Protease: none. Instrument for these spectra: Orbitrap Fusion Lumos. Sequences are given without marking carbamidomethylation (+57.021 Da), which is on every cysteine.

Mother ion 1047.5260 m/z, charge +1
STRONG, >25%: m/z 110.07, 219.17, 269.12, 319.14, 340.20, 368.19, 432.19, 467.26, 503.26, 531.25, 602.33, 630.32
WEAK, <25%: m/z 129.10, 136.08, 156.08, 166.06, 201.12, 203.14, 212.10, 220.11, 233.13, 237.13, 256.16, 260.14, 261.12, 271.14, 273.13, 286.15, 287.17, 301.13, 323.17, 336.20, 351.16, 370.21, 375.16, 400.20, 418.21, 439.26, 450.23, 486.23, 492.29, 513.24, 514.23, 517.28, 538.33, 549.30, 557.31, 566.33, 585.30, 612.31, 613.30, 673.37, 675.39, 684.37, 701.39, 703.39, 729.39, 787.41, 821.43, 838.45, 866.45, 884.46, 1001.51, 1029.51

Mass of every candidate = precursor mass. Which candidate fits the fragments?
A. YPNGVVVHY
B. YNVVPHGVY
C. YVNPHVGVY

A. Tally of matched b and y ions: 13 for A, 2 for B and 2 for C.

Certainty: 0.99
Labelled peaks:
mz,ion
110.07,imm H
136.08,imm Y
212.10,int. PN
233.13,a(2)
237.13,int. VH
256.16,int. GVV
261.12,b(2)
269.12,int. PNG
271.14,int. NGV
301.13,y(2)-H2O
319.14,y(2)
336.20,int. VVH
368.19,int. PNGV
370.21,int. NGVV
375.16,b(3)
400.20,y(3)-H2O
418.21,y(3)
432.19,b(4)
467.26,int. PNGVV
503.26,a(5)
513.24,b(5)-H2O
514.23,b(5)-NH3
517.28,y(4)
531.25,b(5)
566.33,int. PNGVVV
602.33,a(6)
612.31,b(6)-H2O
613.30,b(6)-NH3
630.32,b(6)
673.37,y(6)
701.39,a(7)
729.39,b(7)
787.41,y(7)
838.45,a(8)
866.45,b(8)
884.46,y(8)
1029.51,precursor-H2O